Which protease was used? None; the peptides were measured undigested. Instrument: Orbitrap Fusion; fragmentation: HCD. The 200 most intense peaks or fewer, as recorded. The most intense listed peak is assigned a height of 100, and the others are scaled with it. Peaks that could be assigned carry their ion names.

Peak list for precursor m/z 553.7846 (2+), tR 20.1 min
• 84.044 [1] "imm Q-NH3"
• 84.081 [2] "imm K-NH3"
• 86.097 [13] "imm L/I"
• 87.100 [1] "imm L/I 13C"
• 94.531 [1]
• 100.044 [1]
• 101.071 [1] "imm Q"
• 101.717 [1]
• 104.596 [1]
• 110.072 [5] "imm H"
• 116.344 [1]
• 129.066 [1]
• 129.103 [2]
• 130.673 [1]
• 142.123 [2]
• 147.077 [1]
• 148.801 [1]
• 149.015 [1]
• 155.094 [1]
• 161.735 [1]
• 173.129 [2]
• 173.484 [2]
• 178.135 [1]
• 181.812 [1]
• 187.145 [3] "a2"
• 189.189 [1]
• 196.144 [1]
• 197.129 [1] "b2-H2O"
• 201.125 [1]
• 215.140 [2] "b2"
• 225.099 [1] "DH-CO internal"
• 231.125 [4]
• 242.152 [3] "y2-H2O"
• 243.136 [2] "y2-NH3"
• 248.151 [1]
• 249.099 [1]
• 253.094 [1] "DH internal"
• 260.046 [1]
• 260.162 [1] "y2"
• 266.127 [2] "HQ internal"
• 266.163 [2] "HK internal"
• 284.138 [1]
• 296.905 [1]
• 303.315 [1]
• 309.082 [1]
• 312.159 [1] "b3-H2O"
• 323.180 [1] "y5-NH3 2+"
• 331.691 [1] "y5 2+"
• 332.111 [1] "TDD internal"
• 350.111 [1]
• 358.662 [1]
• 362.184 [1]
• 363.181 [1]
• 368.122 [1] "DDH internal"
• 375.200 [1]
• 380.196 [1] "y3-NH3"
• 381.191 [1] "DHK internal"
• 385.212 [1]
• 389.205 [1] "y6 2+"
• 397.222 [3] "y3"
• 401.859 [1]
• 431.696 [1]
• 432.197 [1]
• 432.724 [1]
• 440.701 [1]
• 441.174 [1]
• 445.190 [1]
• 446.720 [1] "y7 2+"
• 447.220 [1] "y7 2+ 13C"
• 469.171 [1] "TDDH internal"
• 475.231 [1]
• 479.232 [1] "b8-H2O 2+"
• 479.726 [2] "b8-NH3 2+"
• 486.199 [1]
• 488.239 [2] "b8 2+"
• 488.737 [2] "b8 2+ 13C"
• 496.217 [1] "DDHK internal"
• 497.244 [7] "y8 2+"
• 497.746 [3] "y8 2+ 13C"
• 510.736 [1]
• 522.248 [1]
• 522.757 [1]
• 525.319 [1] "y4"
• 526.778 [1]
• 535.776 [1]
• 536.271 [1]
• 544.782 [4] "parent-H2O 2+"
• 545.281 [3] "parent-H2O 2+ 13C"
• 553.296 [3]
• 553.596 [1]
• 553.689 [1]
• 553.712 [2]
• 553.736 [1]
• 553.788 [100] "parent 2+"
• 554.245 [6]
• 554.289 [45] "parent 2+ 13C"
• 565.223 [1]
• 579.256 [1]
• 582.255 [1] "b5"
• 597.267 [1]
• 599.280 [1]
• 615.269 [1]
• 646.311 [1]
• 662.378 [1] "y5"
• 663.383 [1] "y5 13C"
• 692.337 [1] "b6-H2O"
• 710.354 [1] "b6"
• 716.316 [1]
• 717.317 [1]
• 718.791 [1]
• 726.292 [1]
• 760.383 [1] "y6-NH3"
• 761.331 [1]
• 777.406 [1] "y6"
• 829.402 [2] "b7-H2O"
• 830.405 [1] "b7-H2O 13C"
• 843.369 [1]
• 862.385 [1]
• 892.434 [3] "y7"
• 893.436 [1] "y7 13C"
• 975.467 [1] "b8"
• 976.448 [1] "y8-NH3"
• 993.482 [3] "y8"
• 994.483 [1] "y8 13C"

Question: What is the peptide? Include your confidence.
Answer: ITDDHKHQI (near certain)

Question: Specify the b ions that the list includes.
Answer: b2, b5, b6 and b8.

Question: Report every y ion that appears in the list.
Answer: y2, y3, y4, y5, y6, y7 and y8.

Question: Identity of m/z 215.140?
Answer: m/z 215.140 represents b2, namely the first 2 residues (IT), charge 1+.